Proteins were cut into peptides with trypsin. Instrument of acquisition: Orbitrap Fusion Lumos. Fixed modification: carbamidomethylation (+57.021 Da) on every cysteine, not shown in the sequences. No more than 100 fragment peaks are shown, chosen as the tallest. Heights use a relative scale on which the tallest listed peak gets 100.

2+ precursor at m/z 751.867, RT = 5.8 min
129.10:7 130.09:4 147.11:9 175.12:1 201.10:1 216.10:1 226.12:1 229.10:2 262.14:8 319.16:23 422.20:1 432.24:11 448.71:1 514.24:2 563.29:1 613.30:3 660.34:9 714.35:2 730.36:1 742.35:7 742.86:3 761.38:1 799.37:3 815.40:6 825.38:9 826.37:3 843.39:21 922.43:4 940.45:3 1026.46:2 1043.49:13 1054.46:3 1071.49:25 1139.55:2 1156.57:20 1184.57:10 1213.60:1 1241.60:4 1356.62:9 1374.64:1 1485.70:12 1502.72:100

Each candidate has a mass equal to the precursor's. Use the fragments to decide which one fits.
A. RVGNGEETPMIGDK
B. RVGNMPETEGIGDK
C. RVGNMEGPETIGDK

The answer is A.

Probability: 99%
Peak annotations:
129.10	y(1)-H2O
130.09	y(1)-NH3
147.11	y(1)
201.10	internal PM-CO
229.10	internal PM
262.14	y(2)
319.16	y(3)
422.20	b(8)++
432.24	y(4)
514.24	internal PMIGD
563.29	y(5)
613.30	b(6)
660.34	y(6)
714.35	a(7)
742.35	b(7)
742.86	p-H2O++
761.38	y(7)
815.40	a(8)
825.38	b(8)-H2O
826.37	b(8)-NH3
843.39	b(8)
922.43	b(9)-H2O
940.45	b(9)
1043.49	a(10)
1054.46	b(10)-NH3
1071.49	b(10)
1156.57	a(11)
1184.57	b(11)
1213.60	a(12)
1241.60	b(12)
1356.62	b(13)
1502.72	p